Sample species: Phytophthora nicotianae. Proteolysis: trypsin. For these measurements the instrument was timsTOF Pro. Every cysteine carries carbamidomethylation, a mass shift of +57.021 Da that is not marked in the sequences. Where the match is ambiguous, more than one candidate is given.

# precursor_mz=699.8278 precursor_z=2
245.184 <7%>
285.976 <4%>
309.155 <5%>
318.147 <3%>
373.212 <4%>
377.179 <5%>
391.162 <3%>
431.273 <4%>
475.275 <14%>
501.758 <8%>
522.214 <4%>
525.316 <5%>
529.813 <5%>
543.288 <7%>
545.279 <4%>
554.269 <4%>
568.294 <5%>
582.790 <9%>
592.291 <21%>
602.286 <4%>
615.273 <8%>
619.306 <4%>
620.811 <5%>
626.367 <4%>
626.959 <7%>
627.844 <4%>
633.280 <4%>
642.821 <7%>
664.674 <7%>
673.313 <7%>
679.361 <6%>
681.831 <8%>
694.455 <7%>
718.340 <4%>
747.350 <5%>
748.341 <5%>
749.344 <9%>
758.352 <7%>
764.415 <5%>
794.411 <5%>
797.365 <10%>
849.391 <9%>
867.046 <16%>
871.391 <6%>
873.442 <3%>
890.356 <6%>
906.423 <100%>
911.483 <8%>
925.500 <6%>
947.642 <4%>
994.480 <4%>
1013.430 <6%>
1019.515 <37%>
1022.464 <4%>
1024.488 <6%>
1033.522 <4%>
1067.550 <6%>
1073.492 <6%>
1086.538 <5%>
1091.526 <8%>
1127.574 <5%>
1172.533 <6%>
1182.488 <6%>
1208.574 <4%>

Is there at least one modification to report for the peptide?
Negative.

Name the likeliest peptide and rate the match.
ESYLGTELEDSR (confident)

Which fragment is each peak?
m/z 377.179: y3
m/z 582.790: y10-H2O++
m/z 602.286: y5-NH3
m/z 619.306: y5
m/z 633.280: b6-H2O
m/z 748.341: y6
m/z 849.391: y7
m/z 906.423: y8
m/z 994.480: a9
m/z 1019.515: y9
m/z 1022.464: b9

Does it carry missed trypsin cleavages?
The peptide contains none.

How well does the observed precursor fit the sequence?
The theoretical value, m/z 699.8228, yields a relative error of +7.1 ppm.

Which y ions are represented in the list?
y3, y5, y6, y7, y8 and y9.